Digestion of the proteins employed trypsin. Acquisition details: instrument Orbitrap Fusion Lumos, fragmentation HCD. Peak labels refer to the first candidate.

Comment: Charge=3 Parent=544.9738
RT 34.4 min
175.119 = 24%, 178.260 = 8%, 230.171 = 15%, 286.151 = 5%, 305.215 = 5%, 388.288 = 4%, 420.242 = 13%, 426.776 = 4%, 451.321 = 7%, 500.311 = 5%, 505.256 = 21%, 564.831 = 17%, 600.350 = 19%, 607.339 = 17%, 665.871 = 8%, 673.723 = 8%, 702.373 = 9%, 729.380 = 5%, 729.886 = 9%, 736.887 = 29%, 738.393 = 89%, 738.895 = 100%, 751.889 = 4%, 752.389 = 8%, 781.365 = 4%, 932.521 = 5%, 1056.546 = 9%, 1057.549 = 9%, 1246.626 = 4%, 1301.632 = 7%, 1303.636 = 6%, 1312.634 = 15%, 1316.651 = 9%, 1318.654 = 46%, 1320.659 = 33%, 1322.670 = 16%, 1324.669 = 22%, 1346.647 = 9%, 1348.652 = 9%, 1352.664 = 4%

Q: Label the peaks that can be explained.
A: 175.119 -> y1; 286.151 -> y2-NH3; 305.215 -> tag ion; 420.242 -> b1; 426.776 -> b2 2+; 500.311 -> b3 2+; 505.256 -> y4; 564.831 -> b4 2+; 600.350 -> b5 2+; 607.339 -> y7 2+; 665.871 -> b6 2+; 781.365 -> y6

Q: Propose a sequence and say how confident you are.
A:
  [+304.2071]-DK[+304.2071]FEAMQR (99%)

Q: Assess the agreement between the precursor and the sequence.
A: The computed m/z is 544.9723; the error is therefore +2.8 ppm.

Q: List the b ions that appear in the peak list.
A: b1, b2, b3, b4, b5 and b6.

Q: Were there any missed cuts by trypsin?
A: 1, located after K2.